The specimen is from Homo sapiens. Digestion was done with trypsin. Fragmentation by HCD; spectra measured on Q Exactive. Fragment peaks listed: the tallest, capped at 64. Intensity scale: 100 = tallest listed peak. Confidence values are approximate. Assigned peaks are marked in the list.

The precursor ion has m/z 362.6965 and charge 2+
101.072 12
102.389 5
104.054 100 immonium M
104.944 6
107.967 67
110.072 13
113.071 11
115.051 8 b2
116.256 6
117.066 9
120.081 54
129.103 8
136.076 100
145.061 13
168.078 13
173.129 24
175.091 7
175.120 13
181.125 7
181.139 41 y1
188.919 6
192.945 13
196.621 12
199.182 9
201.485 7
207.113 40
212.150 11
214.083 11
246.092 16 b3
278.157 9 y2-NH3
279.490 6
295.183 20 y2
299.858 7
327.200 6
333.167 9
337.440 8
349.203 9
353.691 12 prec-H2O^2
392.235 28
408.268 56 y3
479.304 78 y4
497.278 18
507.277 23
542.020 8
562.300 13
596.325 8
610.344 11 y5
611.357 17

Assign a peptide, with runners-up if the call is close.
- GGMAINR(+6), very strong, 99%

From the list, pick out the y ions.
y1, y2, y3, y4 and y5.